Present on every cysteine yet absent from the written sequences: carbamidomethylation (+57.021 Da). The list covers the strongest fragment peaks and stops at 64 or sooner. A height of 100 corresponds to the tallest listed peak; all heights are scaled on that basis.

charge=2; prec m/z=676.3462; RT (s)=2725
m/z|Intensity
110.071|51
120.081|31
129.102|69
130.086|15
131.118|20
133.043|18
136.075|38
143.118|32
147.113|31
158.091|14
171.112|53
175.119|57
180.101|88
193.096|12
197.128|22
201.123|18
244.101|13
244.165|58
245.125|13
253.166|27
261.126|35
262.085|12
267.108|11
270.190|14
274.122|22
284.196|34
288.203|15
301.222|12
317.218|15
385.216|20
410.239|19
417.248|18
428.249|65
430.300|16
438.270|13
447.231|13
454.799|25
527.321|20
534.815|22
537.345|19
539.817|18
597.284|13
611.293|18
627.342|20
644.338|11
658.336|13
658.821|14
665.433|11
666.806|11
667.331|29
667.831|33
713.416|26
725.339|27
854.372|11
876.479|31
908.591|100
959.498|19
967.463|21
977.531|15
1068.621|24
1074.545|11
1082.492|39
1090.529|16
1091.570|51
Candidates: {"LRDLEQGFMSR": 0.98}
Mass error: +4.8 ppm
Intensity explained: 25%
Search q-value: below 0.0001
Residues whose order the peaks leave open: L1-R2, G7-F8
Interpreted peaks: 175.119 -> y1 +R, 597.284 -> y5, 725.339 -> y6 +Q, 854.372 -> y7 +E, 967.463 -> y8 +L, 1082.492 -> y9 +D, 270.190 -> b2 +LR, 385.216 -> b3 +D, 627.342 -> b5 +LE, 959.498 -> b8 +QGF, 1090.529 -> b9 +M, 158.091 -> y1-NH3, 245.125 -> y2-NH3, 611.293 -> y10-NH3 2+, 253.166 -> b2-NH3, 667.331 -> parent-H2O 2+, 667.831 -> parent-NH3 2+, 120.081 -> immonium F
Apparently also in the isolation window: IM[Oxidation]NTYSVVPSPK/2 at m/z 676.35, with 147.113 -> y1, 244.165 -> y2, 261.126 -> b2, 428.249 -> y4, 527.321 -> y5, 713.416 -> y7, 876.479 -> y8, 977.531 -> y9, 1091.570 -> y10

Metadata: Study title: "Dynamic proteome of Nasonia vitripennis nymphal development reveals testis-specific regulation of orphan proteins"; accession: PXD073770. Sample organism: Nasonia vitripennis. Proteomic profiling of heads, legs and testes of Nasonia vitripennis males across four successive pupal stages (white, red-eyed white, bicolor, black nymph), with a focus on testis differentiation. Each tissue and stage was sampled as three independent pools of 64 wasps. Protein cleavage by trypsin. Mass spectrometer: Q Exactive HF.